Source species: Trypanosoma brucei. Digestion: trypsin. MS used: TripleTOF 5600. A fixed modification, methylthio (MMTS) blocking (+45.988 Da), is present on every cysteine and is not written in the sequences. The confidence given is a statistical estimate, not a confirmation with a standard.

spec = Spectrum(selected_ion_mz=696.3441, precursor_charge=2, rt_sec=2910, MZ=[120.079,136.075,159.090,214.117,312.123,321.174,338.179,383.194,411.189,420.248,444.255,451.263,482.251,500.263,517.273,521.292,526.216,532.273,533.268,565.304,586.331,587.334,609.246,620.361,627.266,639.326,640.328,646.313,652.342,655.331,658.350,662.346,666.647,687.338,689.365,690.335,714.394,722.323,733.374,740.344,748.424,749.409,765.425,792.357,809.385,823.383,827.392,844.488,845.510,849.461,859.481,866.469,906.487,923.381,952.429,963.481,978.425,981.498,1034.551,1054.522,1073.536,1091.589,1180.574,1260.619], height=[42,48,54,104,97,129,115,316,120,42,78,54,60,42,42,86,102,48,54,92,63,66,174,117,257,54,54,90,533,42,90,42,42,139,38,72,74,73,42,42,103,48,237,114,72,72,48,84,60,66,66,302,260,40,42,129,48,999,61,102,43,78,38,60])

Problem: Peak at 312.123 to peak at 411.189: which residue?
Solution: The separation is 99.066, consistent with valine (V) at residue mass 99.068.

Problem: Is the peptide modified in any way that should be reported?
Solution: Yes, the following: cyclisation to pyroglutamate on the N-terminus.

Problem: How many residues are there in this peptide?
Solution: The peptide is 12 residues long.

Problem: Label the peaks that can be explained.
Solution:
| m/z | ion |
|---|---|
| 338.179 | y2 +YR |
| 451.263 | y3 +L |
| 565.304 | y4 +N |
| 652.342 | y5 +S |
| 765.425 | y6 +L |
| 866.469 | y7 +T |
| 981.498 | y8 +D |
| 312.123 | b3 +(pyro)-QEA |
| 411.189 | b4 +V |
| 526.216 | b5 +D |
| 627.266 | b6 +T |
| 740.344 | b7 +L |
| 827.392 | b8 +S |
| 1054.522 | b10 +NL |
| 748.424 | y6-17 |
| 849.461 | y7-17 |
| 963.481 | y8-18 |
| 482.251 | y8-18^2+ |
| 532.273 | y9-17^2+ |
| 609.246 | b6-18 |
| 722.323 | b7-18 |
| 809.385 | b8-18 |
| 923.381 | b9-18 |
| 383.194 | a4 |
| 687.338 | precursor-18^2+ |
| 136.075 | imm. Y |

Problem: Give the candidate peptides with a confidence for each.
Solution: (pyro)-QEAVDTLSNLYR
Estimated probability: 99%

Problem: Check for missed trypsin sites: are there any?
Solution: None present.